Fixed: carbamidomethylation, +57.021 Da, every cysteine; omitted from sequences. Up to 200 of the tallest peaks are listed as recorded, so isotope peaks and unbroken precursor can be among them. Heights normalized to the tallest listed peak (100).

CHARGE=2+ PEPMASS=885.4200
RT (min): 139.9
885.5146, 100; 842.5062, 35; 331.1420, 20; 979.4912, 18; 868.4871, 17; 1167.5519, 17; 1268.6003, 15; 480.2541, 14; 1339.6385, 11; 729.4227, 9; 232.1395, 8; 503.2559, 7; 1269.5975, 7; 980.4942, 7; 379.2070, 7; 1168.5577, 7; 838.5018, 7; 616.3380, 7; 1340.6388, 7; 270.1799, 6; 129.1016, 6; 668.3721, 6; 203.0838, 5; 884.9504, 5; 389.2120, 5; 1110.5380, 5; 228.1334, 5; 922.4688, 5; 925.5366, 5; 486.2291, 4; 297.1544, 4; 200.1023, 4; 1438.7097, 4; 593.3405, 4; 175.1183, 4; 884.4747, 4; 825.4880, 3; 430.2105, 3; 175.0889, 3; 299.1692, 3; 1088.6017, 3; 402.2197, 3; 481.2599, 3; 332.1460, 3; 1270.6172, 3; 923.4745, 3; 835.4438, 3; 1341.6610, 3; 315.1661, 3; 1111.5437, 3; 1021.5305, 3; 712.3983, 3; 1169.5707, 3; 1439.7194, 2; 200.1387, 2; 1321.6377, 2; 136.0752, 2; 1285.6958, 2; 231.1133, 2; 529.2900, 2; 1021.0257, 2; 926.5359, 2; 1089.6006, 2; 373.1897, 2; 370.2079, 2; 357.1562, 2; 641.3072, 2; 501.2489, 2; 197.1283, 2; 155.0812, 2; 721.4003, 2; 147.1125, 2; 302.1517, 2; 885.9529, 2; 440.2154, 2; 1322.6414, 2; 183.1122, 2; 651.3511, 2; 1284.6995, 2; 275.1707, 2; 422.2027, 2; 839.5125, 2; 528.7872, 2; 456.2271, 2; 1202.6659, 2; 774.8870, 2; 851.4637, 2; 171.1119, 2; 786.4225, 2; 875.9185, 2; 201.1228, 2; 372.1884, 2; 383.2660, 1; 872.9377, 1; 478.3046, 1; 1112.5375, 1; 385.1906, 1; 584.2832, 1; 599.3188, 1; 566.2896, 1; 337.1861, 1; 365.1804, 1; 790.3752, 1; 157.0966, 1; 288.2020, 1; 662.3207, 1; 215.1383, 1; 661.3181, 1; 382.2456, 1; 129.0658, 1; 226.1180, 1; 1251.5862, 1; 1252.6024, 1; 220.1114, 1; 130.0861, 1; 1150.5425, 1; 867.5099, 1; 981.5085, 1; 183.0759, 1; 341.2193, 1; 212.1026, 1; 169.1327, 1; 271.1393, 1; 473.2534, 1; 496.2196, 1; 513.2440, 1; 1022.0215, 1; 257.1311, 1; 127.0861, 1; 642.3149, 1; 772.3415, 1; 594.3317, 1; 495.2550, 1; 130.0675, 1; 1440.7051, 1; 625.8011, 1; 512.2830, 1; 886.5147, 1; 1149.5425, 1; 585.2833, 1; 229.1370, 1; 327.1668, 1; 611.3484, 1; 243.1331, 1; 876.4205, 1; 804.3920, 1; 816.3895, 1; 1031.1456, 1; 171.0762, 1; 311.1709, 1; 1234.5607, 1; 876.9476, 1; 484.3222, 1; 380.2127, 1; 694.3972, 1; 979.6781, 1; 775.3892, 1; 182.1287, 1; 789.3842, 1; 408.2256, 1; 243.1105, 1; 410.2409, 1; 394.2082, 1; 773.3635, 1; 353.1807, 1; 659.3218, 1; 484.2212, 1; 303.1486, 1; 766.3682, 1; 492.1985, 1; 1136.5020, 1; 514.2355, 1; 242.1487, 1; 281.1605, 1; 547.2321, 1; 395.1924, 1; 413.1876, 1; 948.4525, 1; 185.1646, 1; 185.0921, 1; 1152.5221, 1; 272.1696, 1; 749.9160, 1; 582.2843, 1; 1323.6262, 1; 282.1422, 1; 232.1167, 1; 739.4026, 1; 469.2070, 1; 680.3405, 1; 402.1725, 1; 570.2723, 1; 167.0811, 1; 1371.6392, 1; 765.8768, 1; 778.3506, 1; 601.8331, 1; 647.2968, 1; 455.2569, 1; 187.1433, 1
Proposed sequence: MAQVATGMGSNQITFGR via the M+1 peak 0.90
PTMs: none
Theoretical neutral mass: 1767.8396 Da
Protein match: Epsin-2 (EPN2, O95208)
Residues: 154-170
What each peak is:
* 171.1119 = internal VA
* 175.0889 = a2
* 175.1183 = y1
* 187.1433 = internal IT-CO
* 197.1283 = internal IT-H2O
* 200.1023 = internal AQ
* 200.1387 = internal QV-CO
* 203.0838 = b2
* 215.1383 = internal IT
* 228.1334 = internal QV
* 229.1370 = internal QV isotope
* 232.1395 = y2
* 242.1487 = internal QI
* 299.1692 = internal AQV
* 303.1486 = a3
* 331.1420 = b3
* 332.1460 = b3 isotope
* 370.2079 = internal AQVA
* 379.2070 = y3
* 380.2127 = y3 isotope
* 413.1876 = b4-NH3
* 430.2105 = b4
* 473.2534 = a5
* 480.2541 = y4
* 481.2599 = y4 isotope
* 484.2212 = b5-NH3
* 501.2489 = b5
* 584.2832 = y11²⁺
* 593.3405 = y5
* 625.8011 = y12-H2O²⁺
* 641.3072 = b7-H2O
* 642.3149 = b7-H2O isotope
* 659.3218 = b7
* 661.3181 = y13-H2O²⁺
* 721.4003 = y6
* 772.3415 = b8-H2O
* 774.8870 = y15-H2O²⁺
* 775.3892 = y15-H2O²⁺ isotope
* 835.4438 = y7
* 875.9185 = prec-H2O²⁺
* 876.4205 = prec-H2O²⁺ isotope
* 922.4688 = y8
* 923.4745 = y8 isotope
* 979.4912 = y9
* 980.4942 = y9 isotope
* 1110.5380 = y10
* 1111.5437 = y10 isotope
* 1112.5375 = y10 2nd isotope
* 1149.5425 = y11-H2O
* 1150.5425 = y11-H2O isotope
* 1167.5519 = y11
* 1168.5577 = y11 isotope
* 1169.5707 = y11 2nd isotope
* 1251.5862 = y12-NH3
* 1268.6003 = y12
* 1269.5975 = y12 isotope
* 1321.6377 = y13-H2O
* 1322.6414 = y13-H2O isotope
* 1339.6385 = y13
* 1340.6388 = y13 isotope
* 1438.7097 = y14
* 1439.7194 = y14 isotope

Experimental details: In terms of species, the sample is from Homo sapiens. Sample conditions: material: glioblastoma cell line cells. Fragmentation technique: HCD.